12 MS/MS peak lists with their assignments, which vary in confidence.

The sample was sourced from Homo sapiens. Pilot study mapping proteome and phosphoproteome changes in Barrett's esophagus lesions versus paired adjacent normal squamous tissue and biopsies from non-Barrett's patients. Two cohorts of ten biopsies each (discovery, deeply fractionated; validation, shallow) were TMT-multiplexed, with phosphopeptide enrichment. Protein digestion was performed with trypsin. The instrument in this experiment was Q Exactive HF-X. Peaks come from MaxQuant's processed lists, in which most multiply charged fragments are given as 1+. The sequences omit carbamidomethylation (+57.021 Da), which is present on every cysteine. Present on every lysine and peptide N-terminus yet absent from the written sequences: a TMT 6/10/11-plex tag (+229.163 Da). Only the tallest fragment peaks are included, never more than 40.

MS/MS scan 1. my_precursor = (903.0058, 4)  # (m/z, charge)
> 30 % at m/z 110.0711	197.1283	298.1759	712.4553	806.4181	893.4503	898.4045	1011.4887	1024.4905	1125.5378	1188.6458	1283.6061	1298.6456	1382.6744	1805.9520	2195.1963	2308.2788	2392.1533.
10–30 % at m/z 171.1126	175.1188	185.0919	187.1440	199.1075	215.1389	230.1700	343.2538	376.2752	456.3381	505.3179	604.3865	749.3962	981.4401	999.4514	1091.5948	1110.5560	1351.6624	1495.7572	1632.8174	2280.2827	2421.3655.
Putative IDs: {"LIQQPQNASMFVNRPALGILPPENFVEK": "very likely"}
Protein match: 4-aminobutyrate aminotransferase, mitochondrial (ABAT, P80404) | Order not shown by the fragments: P5-G18, P22-F25
Peaks accounted for: y1 +K = 376.28; y2 +E = 505.32; y3 +V = 604.39; y7 = 1091.59; y8 +P = 1188.65; b1 +L = 343.25; b2 +I = 456.34; b4 +QQ = 712.46; b18 = 2195.20; b19 +I = 2308.28; b20 +L = 2421.37; a19 = 2280.28; intact tag = 230.17

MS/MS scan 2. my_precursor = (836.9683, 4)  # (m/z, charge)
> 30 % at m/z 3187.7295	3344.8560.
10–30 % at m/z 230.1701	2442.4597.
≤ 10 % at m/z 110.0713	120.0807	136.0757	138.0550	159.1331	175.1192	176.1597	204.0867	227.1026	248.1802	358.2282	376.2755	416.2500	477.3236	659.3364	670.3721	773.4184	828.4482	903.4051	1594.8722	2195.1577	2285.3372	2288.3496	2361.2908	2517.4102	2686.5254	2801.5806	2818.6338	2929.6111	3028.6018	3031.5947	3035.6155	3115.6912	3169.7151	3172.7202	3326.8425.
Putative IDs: {"WQDEDGKKQLEKDFSSMK": "very likely"}
Protein match: Large ribosomal subunit protein uL3 (RPL3, P39023) | Order not shown by the fragments: Q2-D3, E4-D5, G6-D13, F14-M17
Peaks accounted for: y1 +K = 376.28; y5 = 828.45; y13 = 2442.46; y15 +ED = 2686.53; y17 +QD = 2929.61; b1 +W = 416.25; b3 +QD = 659.34; b5 +ED = 903.41; b13 = 2517.41; p = 3344.86; immonium F = 120.08; intact tag = 230.17

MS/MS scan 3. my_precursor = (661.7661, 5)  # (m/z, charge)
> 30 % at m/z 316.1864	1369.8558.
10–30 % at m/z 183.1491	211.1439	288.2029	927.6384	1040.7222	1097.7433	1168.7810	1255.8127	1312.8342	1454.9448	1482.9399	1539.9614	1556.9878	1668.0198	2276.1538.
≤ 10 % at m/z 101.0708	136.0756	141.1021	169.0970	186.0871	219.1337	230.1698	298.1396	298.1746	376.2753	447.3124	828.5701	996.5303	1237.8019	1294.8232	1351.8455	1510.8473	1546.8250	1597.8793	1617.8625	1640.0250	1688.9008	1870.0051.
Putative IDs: {"TLEQTGHVSSENKYQDILNEIAK": "toss-up"}
Peaks accounted for: y1 +K = 376.28; y2 +A = 447.31; b7 = 996.53; b13 = 1870.01; b16 +YQD = 2276.15; immonium Q = 101.07; immonium Y = 136.08; intact tag = 230.17

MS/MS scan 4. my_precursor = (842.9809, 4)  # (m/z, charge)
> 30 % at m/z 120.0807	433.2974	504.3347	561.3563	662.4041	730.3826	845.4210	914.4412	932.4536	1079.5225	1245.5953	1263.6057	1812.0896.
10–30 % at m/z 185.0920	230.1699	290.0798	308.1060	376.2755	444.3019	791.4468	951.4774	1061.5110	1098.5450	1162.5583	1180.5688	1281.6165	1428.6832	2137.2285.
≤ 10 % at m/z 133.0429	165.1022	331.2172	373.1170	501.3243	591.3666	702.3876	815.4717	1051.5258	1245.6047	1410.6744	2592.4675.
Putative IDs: {"LAGIINFQRPKDPNNLLNDWSQK": "very likely"}
Protein match: 26S proteasome non-ATPase regulatory subunit 12 (PSMD12, O00232) | Order not shown by the fragments: L1-D12, P13-N15, L16-D19
Peaks accounted for: y1 +K = 376.28; y2 +Q = 504.33; y3 +S = 591.37; b12 = 1812.09; b15 +PNN = 2137.23; b19 = 2592.47; immonium F = 120.08; intact tag = 230.17

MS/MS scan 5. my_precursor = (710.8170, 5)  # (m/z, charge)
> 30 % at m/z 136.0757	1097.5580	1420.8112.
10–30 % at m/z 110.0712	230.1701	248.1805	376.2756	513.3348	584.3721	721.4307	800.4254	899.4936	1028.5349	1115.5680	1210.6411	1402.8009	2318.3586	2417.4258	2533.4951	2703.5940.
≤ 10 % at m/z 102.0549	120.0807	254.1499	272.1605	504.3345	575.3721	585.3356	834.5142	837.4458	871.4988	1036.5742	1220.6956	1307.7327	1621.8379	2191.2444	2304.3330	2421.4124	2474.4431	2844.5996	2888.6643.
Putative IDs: {"LFEKLESEKLNVAEVTQSEIAQK": "toss-up"}
Peaks accounted for: y1 +K = 376.28; y2 +Q = 504.33; y3 +A = 575.37; b14 = 2318.36; b15 +V = 2417.43; b19-H2O = 2844.60; immonium E = 102.05; immonium F = 120.08; intact tag = 230.17

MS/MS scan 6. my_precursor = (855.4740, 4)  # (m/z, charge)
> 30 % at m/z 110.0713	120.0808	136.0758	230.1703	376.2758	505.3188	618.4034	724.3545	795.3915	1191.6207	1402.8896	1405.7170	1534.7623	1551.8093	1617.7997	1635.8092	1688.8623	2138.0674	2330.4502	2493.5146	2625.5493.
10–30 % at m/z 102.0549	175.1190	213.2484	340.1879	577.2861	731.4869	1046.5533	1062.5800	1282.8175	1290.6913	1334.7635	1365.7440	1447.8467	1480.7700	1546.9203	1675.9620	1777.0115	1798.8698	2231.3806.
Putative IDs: {"SMEFAPSEGAGTQDAAKPLEVLLLEK": "very likely"}
Protein match: Homeobox protein cut-like 1 (CUX1, P39880) | Order not shown by the fragments: S1-E3, P6-K17, P18-L22
Peaks accounted for: y1 +K = 376.28; y2 +E = 505.32; y3 +L = 618.40; y4 +L = 731.49; y9 = 1282.82; b3 +SME = 577.29; b4 +F = 724.35; b5 +A = 795.39; internal PLE = 340.19; immonium E = 102.05; immonium F = 120.08; intact tag = 230.17

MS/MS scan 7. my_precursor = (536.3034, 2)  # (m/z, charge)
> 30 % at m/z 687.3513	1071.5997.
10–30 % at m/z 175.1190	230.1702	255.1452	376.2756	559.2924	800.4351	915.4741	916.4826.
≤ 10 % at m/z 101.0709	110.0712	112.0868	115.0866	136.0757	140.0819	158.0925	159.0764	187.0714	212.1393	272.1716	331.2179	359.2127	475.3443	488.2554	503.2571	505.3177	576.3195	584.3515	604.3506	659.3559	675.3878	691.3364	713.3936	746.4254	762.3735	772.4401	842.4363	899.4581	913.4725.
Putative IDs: {"EEQALPR": "very likely"}
Order not shown by the fragments: Q3-A4
Peaks accounted for: y1 +R = 175.12; y2 +P = 272.17; y5 +QAL = 584.35; y6 +E = 713.39; b1 +E = 359.21; b2 +E = 488.26; b4 +QA = 687.35; b5 +L = 800.44; y1-NH3 = 158.09; y2-NH3 = 255.15; a1 = 331.22; a4 = 659.36; a5 = 772.44; p = 1071.60; immonium Q = 101.07; immonium R-NH3 = 112.09; intact tag = 230.17

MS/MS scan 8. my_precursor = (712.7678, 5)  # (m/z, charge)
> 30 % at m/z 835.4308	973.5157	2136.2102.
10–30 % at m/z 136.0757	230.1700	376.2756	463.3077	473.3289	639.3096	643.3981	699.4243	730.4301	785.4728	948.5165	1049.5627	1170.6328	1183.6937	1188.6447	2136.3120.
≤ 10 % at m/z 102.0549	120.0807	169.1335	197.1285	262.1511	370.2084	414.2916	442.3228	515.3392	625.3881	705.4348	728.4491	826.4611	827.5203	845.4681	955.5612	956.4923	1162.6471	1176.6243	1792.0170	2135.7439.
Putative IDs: {"VITNQYNNPAGLYSSENISNFNNALESK": "very likely"}
Protein match: PDZ and LIM domain protein 1 (PDLIM1, O00151) | Order not shown by the fragments: V1-I2, T3-Q5, Y6-N8, P9-A24, L25-E26
Peaks accounted for: y1 +K = 376.28; y2 +S = 463.31; y4 +LE = 705.43; b2 +VI = 442.32; b5 +TNQ = 785.47; b8 +YNN = 1176.62; immonium E = 102.05; immonium F = 120.08; immonium Y = 136.08; intact tag = 230.17

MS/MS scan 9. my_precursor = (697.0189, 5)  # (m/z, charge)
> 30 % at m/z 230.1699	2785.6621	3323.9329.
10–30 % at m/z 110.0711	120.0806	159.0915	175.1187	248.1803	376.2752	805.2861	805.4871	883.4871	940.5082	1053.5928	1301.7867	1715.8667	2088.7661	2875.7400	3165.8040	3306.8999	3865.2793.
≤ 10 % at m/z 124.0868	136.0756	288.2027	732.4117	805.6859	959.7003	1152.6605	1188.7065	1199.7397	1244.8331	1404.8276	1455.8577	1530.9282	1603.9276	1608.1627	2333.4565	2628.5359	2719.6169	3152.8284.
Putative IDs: {"VFVQKEILDKFTEEVVKQTQR": "toss-up"}
Peaks accounted for: y1 +R = 175.12; y20 = 3152.83; b9 = 1530.93; b20 = 3306.90; b14-H2O++ = 1188.71; immonium F = 120.08; intact tag = 230.17

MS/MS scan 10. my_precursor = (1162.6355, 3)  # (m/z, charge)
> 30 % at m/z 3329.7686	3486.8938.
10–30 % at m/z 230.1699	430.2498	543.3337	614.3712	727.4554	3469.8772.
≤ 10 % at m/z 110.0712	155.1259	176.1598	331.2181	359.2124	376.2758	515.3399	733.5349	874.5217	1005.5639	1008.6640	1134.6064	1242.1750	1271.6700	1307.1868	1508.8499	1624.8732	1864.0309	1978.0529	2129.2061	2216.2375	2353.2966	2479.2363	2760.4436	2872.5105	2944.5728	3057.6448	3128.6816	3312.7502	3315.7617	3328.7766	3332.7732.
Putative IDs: {"EAIAIFMEHSFKDENQEFQKK": "near certain"}
Protein match: Guanylate-binding protein 6 (GBP6, Q6ZN66) | Order not shown by the fragments: S10-D13, E14-E17, F18-Q19
Peaks accounted for: y1 +K = 376.28; y2 +K = 733.53; y4 +FQ = 1008.66; y8 = 1508.85; y17 = 2872.51; b1 +E = 359.21; b2 +A = 430.25; b3 +I = 543.33; b4 +A = 614.37; b5 +I = 727.46; b6 +F = 874.52; b7 +M = 1005.56; b8 +E = 1134.61; b9 +H = 1271.67; b13 = 1978.05; a1 = 331.22; a3 = 515.34; immonium H = 110.07; intact tag = 230.17

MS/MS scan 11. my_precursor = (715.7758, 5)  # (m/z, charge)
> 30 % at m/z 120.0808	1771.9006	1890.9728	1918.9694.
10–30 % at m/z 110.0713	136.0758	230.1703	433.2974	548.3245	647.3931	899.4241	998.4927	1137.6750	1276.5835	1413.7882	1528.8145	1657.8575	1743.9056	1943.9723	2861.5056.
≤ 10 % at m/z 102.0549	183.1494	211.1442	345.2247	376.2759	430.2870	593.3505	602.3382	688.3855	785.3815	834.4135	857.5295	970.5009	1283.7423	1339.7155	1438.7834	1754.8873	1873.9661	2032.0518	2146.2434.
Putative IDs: {"GTHMENVYDFYKPNLASEYPIVDGK": "very likely"}
Protein match: Hydroxymethylglutaryl-CoA synthase, mitochondrial (HMGCS2, P54868) | Order not shown by the fragments: G1-E5, Y8-D9, F10-K12, P13-Y19, P20-I21
Peaks accounted for: y1 +K = 376.28; y2 +G = 433.30; y3 +D = 548.32; y4 +V = 647.39; y6 +PI = 857.53; b5 = 785.38; b6 +N = 899.42; b7 +V = 998.49; b9 +YD = 1276.58; b12 +FYK = 1943.97; a7 = 970.50; immonium E = 102.05; immonium H = 110.07; immonium F = 120.08; immonium Y = 136.08; intact tag = 230.17

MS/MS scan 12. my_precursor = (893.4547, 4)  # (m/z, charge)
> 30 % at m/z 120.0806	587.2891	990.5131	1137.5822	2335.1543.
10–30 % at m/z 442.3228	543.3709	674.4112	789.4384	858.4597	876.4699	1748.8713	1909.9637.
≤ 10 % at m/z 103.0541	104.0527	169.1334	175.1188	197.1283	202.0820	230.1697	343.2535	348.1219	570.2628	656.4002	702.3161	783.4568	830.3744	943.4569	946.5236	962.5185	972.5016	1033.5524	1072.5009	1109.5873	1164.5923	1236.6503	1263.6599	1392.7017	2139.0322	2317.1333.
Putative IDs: {"IVTMDSNFVPVNDKYSMVELQDPNSNR": "near certain"}
Protein match: Alpha-2-macroglobulin-like protein 1 (A2ML1, A8K2U0) | Order not shown by the fragments: P10-V11, N12-D13, K14-V18, P23-N26
Peaks accounted for: y1 +R = 175.12; y5 = 587.29; y6 +D = 702.32; y7 +Q = 830.37; y8 +L = 943.46; y9 +E = 1072.50; y14 = 1909.96; y16 +ND = 2139.03; y18 +PV = 2335.15; b1 +I = 343.25; b2 +V = 442.32; b3 +T = 543.37; b4 +M = 674.41; b5 +D = 789.44; b6 +S = 876.47; b7 +N = 990.51; b8 +F = 1137.58; b9 +V = 1236.65; y5-NH3 = 570.26; y18-H2O = 2317.13; b4-H2O = 656.40; b6-H2O = 858.46; b7-H2O = 972.50; a7 = 962.52; a8 = 1109.59; internal VP-CO = 169.13; internal VP = 197.13; internal SN = 202.08; internal TMD = 348.12; internal PVNDK = 783.46; internal PVNDKY = 946.52; immonium M = 104.05; immonium F = 120.08; intact tag = 230.17